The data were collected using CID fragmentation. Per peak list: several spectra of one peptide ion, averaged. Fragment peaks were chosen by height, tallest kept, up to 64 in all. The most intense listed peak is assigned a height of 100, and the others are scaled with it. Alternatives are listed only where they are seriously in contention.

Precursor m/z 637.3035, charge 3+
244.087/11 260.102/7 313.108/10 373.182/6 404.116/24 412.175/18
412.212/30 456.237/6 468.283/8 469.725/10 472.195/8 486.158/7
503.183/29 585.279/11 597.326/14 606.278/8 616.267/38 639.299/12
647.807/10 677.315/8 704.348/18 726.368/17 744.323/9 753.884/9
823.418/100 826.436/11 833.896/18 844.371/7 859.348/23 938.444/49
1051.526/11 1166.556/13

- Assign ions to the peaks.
  468.283 is y4; 597.326 is y5 +E; 726.368 is y6 +E; 823.418 is y7 +P; 412.212 is y7 2+; 938.444 is y8 +D; 469.725 is y8 2+; 1051.526 is y9 +I; 1166.556 is y10 +D; 647.807 is y11 2+ +Q; 704.348 is y12 2+ +L; 753.884 is y13 2+ +V; 833.896 is y14 2+ +C(+57.02); 244.087 is b2 +DQ; 404.116 is b3 +C(+57.02); 503.183 is b4 +V; 616.267 is b5 +L; 744.323 is b6 +Q; 859.348 is b7 +D; 639.299 is y11-NH3 2+; 486.158 is b4-NH3; 260.102 is int(C(+57.02)V); 373.182 is int(C(+57.02)VL); 456.237 is int(VLQD); 472.195 is int(QDID); 606.278 is int(PEELH); 677.315 is int(PEELHA)

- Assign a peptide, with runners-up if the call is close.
  DQC(+57.02)VLQDIDPEELHAK
Chance of being right: 99%
Runners-up: none

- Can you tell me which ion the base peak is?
  m/z 823.418 is due to y7, that is, the last 7 residues (PEELHAK), charge 1+.

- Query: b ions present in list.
  b2, b3, b4, b5, b6 and b7.